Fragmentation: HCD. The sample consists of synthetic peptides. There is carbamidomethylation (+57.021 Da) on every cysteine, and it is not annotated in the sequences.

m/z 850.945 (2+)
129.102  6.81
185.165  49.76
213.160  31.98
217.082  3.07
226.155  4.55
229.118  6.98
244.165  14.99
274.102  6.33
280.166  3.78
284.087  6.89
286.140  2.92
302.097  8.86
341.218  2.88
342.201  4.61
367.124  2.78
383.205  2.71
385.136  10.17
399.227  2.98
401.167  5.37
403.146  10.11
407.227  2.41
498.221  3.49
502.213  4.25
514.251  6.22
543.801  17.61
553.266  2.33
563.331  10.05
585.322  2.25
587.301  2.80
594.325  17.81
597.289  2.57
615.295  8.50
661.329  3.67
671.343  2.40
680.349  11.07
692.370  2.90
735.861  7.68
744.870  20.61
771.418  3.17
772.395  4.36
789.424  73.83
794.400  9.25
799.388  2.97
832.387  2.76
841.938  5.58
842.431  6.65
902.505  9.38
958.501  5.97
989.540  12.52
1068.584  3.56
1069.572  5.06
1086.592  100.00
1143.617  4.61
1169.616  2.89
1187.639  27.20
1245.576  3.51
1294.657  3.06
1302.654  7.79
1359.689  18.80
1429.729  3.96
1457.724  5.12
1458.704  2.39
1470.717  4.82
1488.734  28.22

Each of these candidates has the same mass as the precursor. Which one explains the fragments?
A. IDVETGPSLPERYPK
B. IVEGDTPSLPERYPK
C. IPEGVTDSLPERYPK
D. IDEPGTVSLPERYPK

The answer is B.

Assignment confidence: 99%
Peaks accounted for:
y2 +PK 244.165
y3 +Y 407.227
y4 +R 563.331
y5 +E 692.370
y6 +P 789.424
y7 +L 902.505
y8 +S 989.540
y9 +P 1086.592
y9(2+) 543.801
y10 +T 1187.639
y10(2+) 594.325
y11 +D 1302.654
y12 +G 1359.689
y12(2+) 680.349
y13 +E 1488.734
y13(2+) 744.870
y14(2+) +V 794.400
b2 +IV 213.160
b3 +E 342.201
b4 +G 399.227
b5 +D 514.251
b6 +T 615.295
b8 +PS 799.388
b12 1294.657
b13 +Y 1457.724
y1-H2O 129.102
y2-H2O 226.155
y6-H2O 771.418
y6-NH3 772.395
y9-H2O 1068.584
y9-NH3 1069.572
y10-H2O 1169.616
y10-H2O(2+) 585.322
y12-H2O(2+) 671.343
y13-H2O 1470.717
y13-H2O(2+) 735.861
b6-H2O 597.289
a2 185.165
a6 587.301
a13 1429.729
prec-H2O(2+) 841.938
prec-NH3(2+) 842.431
int. DT 217.082
int. VE 229.118
int. GDT 274.102
int. EGD-H2O 284.087
int. VEG 286.140
int. EGD 302.097
int. PER 383.205
int. VEGD 401.167
int. EGDT 403.146